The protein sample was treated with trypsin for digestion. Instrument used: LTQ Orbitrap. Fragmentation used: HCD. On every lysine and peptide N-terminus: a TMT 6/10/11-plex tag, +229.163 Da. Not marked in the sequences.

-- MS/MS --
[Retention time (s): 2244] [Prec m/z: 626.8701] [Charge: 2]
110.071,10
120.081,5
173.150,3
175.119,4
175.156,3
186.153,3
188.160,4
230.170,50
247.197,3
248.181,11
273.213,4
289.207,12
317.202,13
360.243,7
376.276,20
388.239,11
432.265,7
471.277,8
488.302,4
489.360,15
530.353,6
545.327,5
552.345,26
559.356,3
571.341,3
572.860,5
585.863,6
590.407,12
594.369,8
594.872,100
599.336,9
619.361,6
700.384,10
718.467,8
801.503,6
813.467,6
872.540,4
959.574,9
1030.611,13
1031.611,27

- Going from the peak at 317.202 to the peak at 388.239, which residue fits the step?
  Gap: 71.037 | Match: alanine (A) | Residue mass: 71.037

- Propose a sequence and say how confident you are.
  SAM[+15.9949]QTLK [0.99]

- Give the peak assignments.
  * 376.276 = y1
* 489.360 = y2
* 590.407 = y3
* 718.467 = y4
* 317.202 = b1
* 388.239 = b2
* 801.503 = y5-CH4SO
* 872.540 = y6-CH4SO
* 471.277 = b3-CH4SO
* 599.336 = b4-CH4SO
* 700.384 = b5-CH4SO
* 813.467 = b6-CH4SO
* 289.207 = a1
* 360.243 = a2
* 594.872 = precursor-CH4SO++
* 230.170 = tag ion

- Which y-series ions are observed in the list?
  y1, y2, y3 and y4.

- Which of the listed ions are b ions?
  b1 and b2.